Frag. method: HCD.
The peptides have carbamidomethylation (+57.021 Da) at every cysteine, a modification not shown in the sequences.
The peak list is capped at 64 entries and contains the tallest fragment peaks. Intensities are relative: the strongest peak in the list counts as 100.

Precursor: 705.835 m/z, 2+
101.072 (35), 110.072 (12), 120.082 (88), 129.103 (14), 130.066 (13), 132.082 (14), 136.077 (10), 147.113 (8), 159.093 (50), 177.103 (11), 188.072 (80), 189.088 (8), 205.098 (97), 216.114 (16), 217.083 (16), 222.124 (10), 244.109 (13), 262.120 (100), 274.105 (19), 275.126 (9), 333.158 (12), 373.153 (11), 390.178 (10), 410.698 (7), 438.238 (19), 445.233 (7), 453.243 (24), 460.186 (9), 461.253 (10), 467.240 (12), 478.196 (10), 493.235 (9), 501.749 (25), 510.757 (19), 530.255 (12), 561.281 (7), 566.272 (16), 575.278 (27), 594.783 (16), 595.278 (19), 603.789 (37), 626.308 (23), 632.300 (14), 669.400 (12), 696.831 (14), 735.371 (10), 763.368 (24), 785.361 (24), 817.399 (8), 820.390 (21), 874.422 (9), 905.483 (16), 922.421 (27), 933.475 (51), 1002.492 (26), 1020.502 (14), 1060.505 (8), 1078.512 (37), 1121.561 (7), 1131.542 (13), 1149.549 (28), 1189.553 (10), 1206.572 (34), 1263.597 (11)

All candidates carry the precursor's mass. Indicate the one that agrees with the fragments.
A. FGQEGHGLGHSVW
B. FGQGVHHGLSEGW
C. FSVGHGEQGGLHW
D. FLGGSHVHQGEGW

Option: B; peptide: FGQGVHHGLSEGW.

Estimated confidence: 99%
Peak identities: Imm-Q = 101.072; Imm-H = 110.072; Imm-F = 120.082; Imm-W = 159.093; a2 = 177.103; int(SE-CO) = 189.088; b2 = 205.098; int(SE) = 217.083; y2-H2O = 244.109; y2 = 262.120; int(SEG) = 274.105; int(HH) = 275.126; b3 = 333.158; b4-NH3 = 373.153; b4 = 390.178; b8++ = 410.698; int(HHGL) = 445.233; y4-H2O = 460.186; b9++ = 467.240; y4 = 478.196; b10-H2O++ = 501.749; b10++ = 510.757; b11-H2O++ = 566.272; b11++ = 575.278; b12-H2O++ = 594.783; b12-NH3++ = 595.278; b12++ = 603.789; b6 = 626.308; y12++ = 632.300; prec-H2O++ = 696.831; a7 = 735.371; b7 = 763.368; y7 = 785.361; b8 = 820.390; a9 = 905.483; y8 = 922.421; b9 = 933.475; b10-H2O = 1002.492; b10 = 1020.502; y10-H2O = 1060.505; y10 = 1078.512; a11 = 1121.561; b11-H2O = 1131.542; b11 = 1149.549; b12-NH3 = 1189.553; b12 = 1206.572; y12 = 1263.597